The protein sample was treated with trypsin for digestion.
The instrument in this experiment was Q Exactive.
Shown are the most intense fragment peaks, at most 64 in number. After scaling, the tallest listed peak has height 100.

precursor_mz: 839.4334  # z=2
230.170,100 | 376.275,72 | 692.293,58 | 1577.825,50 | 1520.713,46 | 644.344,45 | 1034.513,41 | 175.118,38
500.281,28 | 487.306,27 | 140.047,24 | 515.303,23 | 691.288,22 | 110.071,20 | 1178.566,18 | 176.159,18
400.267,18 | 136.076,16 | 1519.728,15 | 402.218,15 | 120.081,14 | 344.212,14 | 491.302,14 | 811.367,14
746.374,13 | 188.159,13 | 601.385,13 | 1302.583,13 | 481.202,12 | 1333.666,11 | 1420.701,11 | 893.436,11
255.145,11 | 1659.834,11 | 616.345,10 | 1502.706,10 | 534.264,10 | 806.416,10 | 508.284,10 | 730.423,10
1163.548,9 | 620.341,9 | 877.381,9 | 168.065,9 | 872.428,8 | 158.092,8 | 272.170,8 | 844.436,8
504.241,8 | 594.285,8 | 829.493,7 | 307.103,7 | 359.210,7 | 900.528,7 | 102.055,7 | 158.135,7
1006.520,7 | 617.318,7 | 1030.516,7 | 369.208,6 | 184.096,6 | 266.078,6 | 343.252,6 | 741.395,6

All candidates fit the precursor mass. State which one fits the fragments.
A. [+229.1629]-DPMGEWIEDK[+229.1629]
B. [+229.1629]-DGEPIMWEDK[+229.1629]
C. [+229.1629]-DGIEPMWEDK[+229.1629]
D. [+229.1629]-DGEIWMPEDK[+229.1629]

It is C, [+229.1629]-DGIEPMWEDK[+229.1629]. Matched fragment ions of the b and y series: 5 for A, 9 for B, 13 for C and 8 for D.

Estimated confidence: secure, 99%
Interpreted peaks:
* 376.275 = y1 +K[+229.1629]
* 491.302 = y2 +D
* 620.341 = y3 +E
* 806.416 = y4 +W
* 1034.513 = y6 +PM
* 1163.548 = y7 +E
* 1333.666 = y9 +GI
* 402.218 = b2 +[+229.1629]-DG
* 515.303 = b3 +I
* 644.344 = b4 +E
* 741.395 = b5 +P
* 872.428 = b6 +M
* 1302.583 = b9 +WED
* 487.306 = a3
* 616.345 = a4
* 844.436 = a6
* 102.055 = imm E
* 230.170 = intact tag